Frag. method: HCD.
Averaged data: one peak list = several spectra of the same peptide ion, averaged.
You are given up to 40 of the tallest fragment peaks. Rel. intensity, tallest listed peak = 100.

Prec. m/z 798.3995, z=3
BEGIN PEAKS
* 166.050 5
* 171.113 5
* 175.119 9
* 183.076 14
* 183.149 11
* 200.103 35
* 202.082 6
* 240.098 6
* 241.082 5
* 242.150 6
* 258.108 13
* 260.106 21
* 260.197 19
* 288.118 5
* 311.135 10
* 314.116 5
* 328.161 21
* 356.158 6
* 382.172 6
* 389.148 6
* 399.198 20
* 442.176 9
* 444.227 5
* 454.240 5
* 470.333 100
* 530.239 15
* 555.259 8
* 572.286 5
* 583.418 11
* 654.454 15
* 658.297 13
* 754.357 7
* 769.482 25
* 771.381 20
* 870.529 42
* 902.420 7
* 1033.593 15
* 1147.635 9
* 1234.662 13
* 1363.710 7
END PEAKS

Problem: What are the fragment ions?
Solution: 260.197 y2 | 470.333 y4 | 583.418 y5 | 654.454 y6 | 769.482 y7 | 870.529 y8 | 1033.593 y9 | 1147.635 y10 | 1234.662 y11 | 1363.710 y12 | 200.103 b2 | 328.161 b3 | 399.198 b4 | 530.239 b5 | 658.297 b6 | 771.381 b7 | 902.420 b8 | 183.076 b2-NH3 | 311.135 b3-NH3 | 382.172 b4-NH3 | 754.357 b7-NH3 | 202.082 internal SN | 240.098 internal QE-H2O | 242.150 internal QL | 258.108 internal QE | 260.106 internal MQ | 288.118 internal TDA | 389.148 internal MQE | 444.227 internal AMQL

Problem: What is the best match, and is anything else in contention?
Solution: AQQAMQLMQESNYTDALPLLK
Match probability: 99%

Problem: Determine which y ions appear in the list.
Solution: y2, y4, y5, y6, y7, y8, y9, y10, y11 and y12.

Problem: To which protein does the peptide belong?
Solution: Chaperedoxin (cnoX, P77395), residues 118 to 138.